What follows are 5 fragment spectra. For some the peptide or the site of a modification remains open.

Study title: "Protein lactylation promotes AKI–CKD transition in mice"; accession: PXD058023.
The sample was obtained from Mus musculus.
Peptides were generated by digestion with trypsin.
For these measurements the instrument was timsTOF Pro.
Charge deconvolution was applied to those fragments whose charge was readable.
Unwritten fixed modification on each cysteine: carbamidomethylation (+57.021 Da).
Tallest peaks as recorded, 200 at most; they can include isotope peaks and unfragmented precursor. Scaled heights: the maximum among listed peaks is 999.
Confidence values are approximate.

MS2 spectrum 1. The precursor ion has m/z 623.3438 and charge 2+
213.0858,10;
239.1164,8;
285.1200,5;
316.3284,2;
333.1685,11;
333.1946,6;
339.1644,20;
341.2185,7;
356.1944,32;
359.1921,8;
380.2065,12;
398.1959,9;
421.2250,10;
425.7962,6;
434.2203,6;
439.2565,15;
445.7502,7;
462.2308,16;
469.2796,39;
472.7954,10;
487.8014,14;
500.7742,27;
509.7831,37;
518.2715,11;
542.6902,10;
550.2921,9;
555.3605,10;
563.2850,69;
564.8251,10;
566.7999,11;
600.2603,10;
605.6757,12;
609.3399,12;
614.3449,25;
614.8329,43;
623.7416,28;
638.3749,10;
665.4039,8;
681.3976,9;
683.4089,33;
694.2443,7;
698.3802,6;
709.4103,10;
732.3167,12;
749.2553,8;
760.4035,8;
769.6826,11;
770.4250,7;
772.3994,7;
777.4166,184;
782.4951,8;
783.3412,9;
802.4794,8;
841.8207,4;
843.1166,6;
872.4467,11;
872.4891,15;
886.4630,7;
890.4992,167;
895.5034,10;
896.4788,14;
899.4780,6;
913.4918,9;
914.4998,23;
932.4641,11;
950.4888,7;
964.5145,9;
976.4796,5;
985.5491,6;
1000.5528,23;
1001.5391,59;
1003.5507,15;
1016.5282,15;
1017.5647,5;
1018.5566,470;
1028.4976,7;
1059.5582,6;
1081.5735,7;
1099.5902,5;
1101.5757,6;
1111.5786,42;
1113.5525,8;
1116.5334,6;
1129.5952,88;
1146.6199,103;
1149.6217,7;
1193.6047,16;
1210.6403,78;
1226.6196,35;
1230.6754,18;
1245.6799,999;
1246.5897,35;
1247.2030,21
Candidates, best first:
#1 VQQLK(hib)TEWK 0.90
What each peak is: y2 at 333.19, b3-NH3 at 339.16, b3 at 356.19, y5-H2O²⁺ at 380.21, y6²⁺ at 445.75, y3 at 462.23, b4 at 469.28, y7-H2O²⁺ at 500.77, y7²⁺ at 509.78, b8²⁺ at 550.29, y4 at 563.29, precursor-H2O²⁺ at 614.34, precursor-NH3²⁺ at 614.83, b5-H2O at 665.40, b5 at 683.41, y5 at 777.42, y6-H2O at 872.49, y6 at 890.50, b7-NH3 at 896.48, b7 at 913.49, y7-H2O at 1000.55, y7-NH3 at 1001.54, y7 at 1018.56, b8-H2O at 1081.57, b8 at 1099.59, y8-NH3 at 1129.60, y8 at 1146.62, precursor at 1245.68

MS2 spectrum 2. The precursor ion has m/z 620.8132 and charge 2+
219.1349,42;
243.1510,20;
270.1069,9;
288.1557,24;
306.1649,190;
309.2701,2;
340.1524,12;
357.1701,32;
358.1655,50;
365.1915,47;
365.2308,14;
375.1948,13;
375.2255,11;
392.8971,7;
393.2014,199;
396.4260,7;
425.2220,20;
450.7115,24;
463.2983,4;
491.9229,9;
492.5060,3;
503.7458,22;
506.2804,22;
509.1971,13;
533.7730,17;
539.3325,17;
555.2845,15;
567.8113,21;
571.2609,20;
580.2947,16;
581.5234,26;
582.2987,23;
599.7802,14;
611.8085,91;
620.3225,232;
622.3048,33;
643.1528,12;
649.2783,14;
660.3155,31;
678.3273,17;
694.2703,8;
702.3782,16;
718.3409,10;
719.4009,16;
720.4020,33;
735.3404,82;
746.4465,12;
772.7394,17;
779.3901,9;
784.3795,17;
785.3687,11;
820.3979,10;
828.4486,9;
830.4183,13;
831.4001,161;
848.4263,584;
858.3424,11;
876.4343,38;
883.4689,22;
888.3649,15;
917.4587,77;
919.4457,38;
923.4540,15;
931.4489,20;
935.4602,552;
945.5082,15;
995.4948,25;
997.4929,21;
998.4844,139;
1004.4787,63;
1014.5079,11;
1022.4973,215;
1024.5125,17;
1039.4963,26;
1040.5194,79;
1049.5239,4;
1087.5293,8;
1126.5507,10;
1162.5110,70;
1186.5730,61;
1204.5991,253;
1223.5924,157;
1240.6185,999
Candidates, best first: no confident match

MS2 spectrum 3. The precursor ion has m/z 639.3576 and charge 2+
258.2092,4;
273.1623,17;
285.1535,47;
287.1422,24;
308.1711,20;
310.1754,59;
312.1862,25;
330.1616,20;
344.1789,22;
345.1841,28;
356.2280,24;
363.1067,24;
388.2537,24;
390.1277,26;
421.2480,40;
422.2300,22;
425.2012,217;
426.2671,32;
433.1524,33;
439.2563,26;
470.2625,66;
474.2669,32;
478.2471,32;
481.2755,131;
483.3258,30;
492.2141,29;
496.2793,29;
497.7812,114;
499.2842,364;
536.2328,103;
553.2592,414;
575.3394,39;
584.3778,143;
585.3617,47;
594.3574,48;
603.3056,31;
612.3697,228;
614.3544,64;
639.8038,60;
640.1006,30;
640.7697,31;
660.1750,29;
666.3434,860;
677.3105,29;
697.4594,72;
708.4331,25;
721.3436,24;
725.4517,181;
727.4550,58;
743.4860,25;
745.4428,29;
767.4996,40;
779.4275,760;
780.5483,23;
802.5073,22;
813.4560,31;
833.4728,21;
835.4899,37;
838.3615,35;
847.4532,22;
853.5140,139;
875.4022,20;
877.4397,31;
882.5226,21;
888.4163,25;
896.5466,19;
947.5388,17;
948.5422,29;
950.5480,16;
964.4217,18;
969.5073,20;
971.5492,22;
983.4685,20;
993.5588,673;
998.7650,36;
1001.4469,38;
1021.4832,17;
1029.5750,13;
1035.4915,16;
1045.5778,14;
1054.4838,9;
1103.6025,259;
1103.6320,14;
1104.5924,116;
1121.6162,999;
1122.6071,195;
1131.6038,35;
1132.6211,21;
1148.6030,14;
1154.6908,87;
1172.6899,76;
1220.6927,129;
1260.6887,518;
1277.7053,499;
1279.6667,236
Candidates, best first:
#1 GVQK(hib)ILQDYK 0.90
What each peak is: b3 at 285.15, y2 at 310.18, y3 at 425.20, ILQD internal at 470.26, b4-H2O at 481.28, b4 at 499.28, y4-NH3 at 536.23, y4 at 553.26, a5 at 584.38, b5-H2O at 594.36, b5 at 612.37, y5 at 666.34, a6 at 697.46, b6-NH3 at 708.43, b6 at 725.45, y6 at 779.43, b7 at 853.51, y7 at 993.56, y8-H2O at 1103.60, y8-NH3 at 1104.59, y8 at 1121.62, b9 at 1131.60, y9 at 1220.69, precursor at 1277.71

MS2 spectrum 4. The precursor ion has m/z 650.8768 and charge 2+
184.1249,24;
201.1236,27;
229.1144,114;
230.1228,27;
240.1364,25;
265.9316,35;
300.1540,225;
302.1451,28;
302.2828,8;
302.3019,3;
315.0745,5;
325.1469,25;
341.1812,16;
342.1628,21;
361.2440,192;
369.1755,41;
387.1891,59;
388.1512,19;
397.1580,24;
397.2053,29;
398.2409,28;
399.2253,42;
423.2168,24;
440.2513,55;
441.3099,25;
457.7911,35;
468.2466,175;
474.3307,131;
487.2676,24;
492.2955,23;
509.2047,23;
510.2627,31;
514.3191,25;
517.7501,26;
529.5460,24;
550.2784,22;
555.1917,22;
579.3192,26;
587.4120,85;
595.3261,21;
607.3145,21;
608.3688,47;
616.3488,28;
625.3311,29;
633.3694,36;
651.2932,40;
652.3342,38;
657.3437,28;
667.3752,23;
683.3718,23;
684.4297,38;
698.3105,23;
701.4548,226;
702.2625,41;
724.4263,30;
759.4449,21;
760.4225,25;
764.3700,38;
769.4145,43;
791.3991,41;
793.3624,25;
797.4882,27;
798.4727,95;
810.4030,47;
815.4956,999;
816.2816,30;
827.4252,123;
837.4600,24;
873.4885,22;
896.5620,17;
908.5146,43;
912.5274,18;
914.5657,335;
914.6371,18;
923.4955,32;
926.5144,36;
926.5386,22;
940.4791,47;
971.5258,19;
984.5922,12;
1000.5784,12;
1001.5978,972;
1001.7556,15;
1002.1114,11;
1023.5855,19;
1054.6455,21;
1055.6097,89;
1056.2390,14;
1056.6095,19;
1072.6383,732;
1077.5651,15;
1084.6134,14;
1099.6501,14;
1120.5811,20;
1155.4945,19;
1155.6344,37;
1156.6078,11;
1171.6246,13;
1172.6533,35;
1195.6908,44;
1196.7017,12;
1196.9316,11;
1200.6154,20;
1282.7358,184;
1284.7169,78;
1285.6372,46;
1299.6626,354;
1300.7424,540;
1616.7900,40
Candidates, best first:
#1 DLASVNNLLK(hib)K 0.85
#2 DLASVNNLLKK(hib) 0.05
What each peak is, taking the likeliest candidate: a2 at 201.12, b2 at 229.11, b3 at 300.15, y2 at 361.24, b4-H2O at 369.18, b4 at 387.19, LLK(hib) internal at 441.31, y7²⁺ at 457.79, b5-H2O at 468.25, y3 at 474.33, y8-H2O²⁺ at 492.30, y4 at 587.41, y5-NH3 at 684.43, y5 at 701.45, y6-NH3 at 798.47, b8-NH3 at 810.40, y6 at 815.50, b8 at 827.43, y7 at 914.57, b9-NH3 at 923.50, y8 at 1001.60, y9-NH3 at 1055.61, y9-NH3 isotope at 1056.61, y9 at 1072.64, precursor at 1300.74

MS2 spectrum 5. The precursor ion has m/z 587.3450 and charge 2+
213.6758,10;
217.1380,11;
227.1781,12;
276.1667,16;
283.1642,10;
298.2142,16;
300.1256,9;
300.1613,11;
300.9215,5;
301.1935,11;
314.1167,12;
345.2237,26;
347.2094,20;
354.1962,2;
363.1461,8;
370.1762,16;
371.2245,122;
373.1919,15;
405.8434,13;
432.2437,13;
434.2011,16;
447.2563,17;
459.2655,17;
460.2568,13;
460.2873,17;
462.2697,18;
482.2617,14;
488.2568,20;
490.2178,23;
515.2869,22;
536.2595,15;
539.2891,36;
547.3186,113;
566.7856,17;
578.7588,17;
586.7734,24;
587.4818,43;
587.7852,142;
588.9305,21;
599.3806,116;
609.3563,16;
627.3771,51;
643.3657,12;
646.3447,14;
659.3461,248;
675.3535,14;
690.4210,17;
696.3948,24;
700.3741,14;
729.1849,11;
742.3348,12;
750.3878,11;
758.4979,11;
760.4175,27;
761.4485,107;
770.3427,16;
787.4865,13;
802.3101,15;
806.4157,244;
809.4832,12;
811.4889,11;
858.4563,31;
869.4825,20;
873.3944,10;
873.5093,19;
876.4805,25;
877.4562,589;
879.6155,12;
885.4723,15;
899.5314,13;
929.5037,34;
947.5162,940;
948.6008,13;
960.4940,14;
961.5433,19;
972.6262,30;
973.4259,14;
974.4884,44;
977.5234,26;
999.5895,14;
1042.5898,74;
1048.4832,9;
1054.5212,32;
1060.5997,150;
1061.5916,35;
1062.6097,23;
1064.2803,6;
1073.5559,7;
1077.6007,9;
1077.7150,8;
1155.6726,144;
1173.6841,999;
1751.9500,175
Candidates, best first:
#1 ILADK(hib)SLATR 0.90
What each peak is: b2 at 227.18, y2 at 276.17, b3 at 298.21, y3 at 347.21, y4 at 460.29, y5 at 547.32, a5 at 599.38, b5-H2O at 609.36, b5 at 627.38, b6-H2O at 696.39, y6 at 761.45, b7-H2O at 809.48, y7-H2O at 858.46, y7 at 876.48, y8-H2O at 929.50, y8 at 947.52, b9 at 999.59, y9-H2O at 1042.59, y9 at 1060.60, precursor at 1173.68